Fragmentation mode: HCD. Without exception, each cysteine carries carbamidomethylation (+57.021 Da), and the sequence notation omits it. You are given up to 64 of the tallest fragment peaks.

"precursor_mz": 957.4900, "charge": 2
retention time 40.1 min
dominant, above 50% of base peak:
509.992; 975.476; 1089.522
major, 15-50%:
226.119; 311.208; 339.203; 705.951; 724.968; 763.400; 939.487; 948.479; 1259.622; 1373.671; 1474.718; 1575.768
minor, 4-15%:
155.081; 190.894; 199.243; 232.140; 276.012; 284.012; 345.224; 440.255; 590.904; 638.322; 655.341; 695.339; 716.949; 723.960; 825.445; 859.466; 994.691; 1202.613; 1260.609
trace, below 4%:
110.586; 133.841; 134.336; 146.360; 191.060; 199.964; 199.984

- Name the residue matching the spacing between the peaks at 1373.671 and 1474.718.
  Spacing 101.047 -> threonine (T), residue mass 101.048.

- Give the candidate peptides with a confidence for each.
  1. PGALTTNGINPDTSTEIGR, high

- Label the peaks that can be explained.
  155.081 = b2; 226.119 = b3; 232.140 = y2; 311.208 = a4; 339.203 = b4; 345.224 = y3; 440.255 = b5; 638.322 = b7-17; 655.341 = b7; 695.339 = b8-17; 763.400 = y7; 825.445 = b9; 939.487 = b10; 948.479 = precursor-18(2+); 975.476 = y9; 1089.522 = y10; 1202.613 = y11; 1259.622 = y12; 1373.671 = y13; 1474.718 = y14; 1575.768 = y15

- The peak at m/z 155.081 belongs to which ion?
  The signal at m/z 155.081 corresponds to b2, namely the first 2 residues (PG), charge 1+.

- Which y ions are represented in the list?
  y2, y3, y7, y9, y10, y11, y12, y13, y14 and y15.

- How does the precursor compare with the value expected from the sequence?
  The m/z should be 957.4818 in theory, so the error is +8.6 ppm.

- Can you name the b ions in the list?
  b2, b3, b4, b5, b7, b9 and b10.